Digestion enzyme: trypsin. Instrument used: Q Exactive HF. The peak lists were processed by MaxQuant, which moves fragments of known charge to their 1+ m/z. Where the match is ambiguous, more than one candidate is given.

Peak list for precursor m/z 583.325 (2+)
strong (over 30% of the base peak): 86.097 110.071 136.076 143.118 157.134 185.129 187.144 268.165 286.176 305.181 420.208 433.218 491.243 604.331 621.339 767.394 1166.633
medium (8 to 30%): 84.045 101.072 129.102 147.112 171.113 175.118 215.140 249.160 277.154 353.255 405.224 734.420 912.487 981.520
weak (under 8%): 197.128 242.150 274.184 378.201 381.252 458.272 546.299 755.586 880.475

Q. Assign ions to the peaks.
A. 147.112 is y(1), 305.181 is y(3), 420.208 is y(4), 491.243 is y(5), 604.331 is y(6), 767.394 is y(7), 880.475 is y(8), 981.520 is y(9), 185.129 is b(2), 286.176 is b(3), 129.102 is y(1)-H2O, 268.165 is b(3)-H2O, 381.252 is b(4)-H2O, 157.134 is a(2), 187.144 is internal TL-CO, 197.128 is internal TL-H2O, 215.140 is internal TL, 249.160 is internal LY-CO, 277.154 is internal LY, 378.201 is internal TLY, 86.097 is immonium L/I, 136.076 is immonium Y

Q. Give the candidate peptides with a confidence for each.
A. LATLYLAN[Deamidated]GTK, probability 0.99

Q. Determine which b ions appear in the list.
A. b2 and b3.

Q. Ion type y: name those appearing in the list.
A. y1, y3, y4, y5, y6, y7, y8 and y9.

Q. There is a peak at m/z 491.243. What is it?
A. The peak at m/z 491.243 is y(5): the last 5 residues (ANGTK), charge 1+.